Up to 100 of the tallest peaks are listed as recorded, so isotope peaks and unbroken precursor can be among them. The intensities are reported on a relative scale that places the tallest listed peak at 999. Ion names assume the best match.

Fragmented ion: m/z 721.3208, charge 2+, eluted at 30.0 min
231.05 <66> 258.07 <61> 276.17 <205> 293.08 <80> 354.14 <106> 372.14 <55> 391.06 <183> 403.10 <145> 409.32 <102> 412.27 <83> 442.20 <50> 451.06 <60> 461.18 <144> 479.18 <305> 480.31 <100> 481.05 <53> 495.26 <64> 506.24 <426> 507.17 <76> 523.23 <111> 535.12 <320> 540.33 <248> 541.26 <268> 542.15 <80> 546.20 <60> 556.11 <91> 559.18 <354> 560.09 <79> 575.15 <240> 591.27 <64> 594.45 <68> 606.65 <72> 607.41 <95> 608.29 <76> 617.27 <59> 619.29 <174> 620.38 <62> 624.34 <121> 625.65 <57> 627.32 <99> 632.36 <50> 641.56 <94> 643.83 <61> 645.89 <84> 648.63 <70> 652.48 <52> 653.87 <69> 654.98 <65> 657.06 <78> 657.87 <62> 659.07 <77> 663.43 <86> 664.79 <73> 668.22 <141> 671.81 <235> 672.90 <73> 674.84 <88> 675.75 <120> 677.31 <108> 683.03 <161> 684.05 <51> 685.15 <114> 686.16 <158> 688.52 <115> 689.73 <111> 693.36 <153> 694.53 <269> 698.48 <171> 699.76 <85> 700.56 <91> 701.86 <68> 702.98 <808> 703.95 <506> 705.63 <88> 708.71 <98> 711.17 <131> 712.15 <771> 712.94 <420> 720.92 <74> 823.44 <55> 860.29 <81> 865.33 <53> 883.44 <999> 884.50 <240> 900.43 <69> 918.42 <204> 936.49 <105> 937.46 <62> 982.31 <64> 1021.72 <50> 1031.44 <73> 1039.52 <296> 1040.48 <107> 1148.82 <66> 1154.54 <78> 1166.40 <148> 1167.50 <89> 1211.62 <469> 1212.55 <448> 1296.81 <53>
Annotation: y2 at 276.17, y3 at 391.06, y4 at 506.24, y5 at 619.29, y7 at 883.44, y9 at 1039.52, y10 at 1154.54, y11 at 1211.62, b2 at 231.05, b4 at 403.10, b6 at 559.18, b8 at 823.44, b9 at 936.49, b11 at 1166.40, y2-H2O at 258.07, y7-H2O at 865.33, b6-H2O at 541.26, b9-H2O at 918.42, parent-H2O 2+ at 712.15, y4 13C at 507.17, b6-H2O 13C at 542.15, b6 13C at 560.09, y5 13C at 620.38, y7 13C at 884.50, b9 13C at 937.46, y9 13C at 1040.48, b11 13C at 1167.50, y11 13C at 1212.55
Likeliest peptide: TEGDGVYTLN[Deamidated]N[Deamidated]EK
Estimated confidence: 99%
Elemental formula: C60H92N14O27; Monoisotopic mass: 1440.6256 Da; Matched intensity: 42%; Bond coverage: 8 of 12; Order not shown by the fragments: T1-E2, G5-V6, Y7-T8, E12-K13

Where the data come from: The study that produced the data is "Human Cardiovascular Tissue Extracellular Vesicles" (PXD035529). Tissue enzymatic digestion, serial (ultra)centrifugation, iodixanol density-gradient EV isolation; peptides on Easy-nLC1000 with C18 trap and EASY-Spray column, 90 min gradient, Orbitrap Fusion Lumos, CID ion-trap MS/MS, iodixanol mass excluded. Recorded for this sample: organism: Homo sapiens; material: carotid artery tissue extracellular vesicles. Proteins were digested with trypsin. Tandem mass spectra were obtained on Orbitrap Fusion Lumos by means of CID fragmentation. Fragment masses are of low resolution, good to about 0.5 m/z.